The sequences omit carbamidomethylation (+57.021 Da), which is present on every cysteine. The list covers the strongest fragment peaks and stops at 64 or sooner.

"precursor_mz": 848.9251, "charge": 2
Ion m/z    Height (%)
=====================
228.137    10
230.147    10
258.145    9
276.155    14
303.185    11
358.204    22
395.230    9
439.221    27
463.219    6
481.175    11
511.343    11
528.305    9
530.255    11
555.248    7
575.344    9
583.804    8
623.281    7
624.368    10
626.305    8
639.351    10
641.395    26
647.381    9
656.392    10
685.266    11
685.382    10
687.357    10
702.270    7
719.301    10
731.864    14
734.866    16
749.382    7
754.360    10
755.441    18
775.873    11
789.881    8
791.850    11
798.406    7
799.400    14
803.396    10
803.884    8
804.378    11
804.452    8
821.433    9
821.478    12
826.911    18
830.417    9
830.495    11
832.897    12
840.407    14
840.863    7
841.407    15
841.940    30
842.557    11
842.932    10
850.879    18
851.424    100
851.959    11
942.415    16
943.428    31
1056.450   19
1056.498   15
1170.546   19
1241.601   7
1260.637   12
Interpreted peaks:
ion	m/z
y2 +EK	276.155
y3 +Y	439.221
y7	942.415
y8 +N	1056.450
y13^2	798.406
b2 +TK	230.147
b3 +Q	358.204
b5 +VA	528.305
b6 +L	641.395
b7 +N	755.441
b13^2	775.873
y2-18	258.145
y13-17^2	789.881
b6-17	624.368
b11-17	1241.601
precursor-17^2	840.407
ID: TKQVALNPQYDYEK
How sure: 0.99
Other possibilities: none close
Modifications: none
Formula: C76H117N19O25
Monoisotopic mass: 1695.8468 Da
Precursor mass error: -6.6 ppm
Bond coverage: 9 of 13
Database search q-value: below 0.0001

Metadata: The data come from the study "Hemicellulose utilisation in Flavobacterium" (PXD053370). Taxonomy: Flavobacterium sp. F52. Conditions of this sample: material: whole cells; medium: minimal A medium with glucose. Cleaved with trypsin. Mass spectrometer used: Orbitrap Fusion.